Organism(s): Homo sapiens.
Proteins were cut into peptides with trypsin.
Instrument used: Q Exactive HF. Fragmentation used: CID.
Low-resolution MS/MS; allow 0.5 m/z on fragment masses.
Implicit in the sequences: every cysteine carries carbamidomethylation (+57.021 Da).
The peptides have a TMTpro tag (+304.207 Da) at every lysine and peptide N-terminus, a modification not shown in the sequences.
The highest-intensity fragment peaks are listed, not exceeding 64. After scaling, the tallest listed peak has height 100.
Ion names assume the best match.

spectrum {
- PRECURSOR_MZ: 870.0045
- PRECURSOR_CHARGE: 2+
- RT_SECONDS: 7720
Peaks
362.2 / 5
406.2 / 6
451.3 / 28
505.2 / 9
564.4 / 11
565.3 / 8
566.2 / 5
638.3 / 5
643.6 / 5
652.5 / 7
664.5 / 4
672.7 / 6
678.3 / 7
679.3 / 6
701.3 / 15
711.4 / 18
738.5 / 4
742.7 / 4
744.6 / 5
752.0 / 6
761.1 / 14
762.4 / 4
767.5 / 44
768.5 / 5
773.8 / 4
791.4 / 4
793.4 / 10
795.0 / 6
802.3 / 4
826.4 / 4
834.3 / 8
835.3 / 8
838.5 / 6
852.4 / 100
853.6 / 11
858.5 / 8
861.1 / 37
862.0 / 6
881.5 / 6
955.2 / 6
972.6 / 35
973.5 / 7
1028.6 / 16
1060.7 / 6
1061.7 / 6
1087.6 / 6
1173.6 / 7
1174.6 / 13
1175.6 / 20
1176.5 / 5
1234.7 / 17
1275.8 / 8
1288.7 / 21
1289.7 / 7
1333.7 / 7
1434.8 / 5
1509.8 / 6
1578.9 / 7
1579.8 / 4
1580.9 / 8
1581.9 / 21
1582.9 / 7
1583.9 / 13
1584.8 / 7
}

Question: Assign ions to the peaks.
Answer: 451.3 -> y1, 564.4 -> y2, 711.4 -> y3, 858.5 -> y4, 972.6 -> y5, 1087.6 -> y6, 1234.7 -> y7, 1333.7 -> y8, 406.2 -> b1, 505.2 -> b2, 652.5 -> b3, 767.5 -> b4, 881.5 -> b5, 1028.6 -> b6, 1175.6 -> b7, 1288.7 -> b8, 861.1 -> precursor-H2O 2+, 768.5 -> b4 13C, 973.5 -> y5 13C, 1176.5 -> b7 13C, 1289.7 -> b8 13C

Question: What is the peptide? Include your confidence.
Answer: TVFDNFFIK, probability 0.99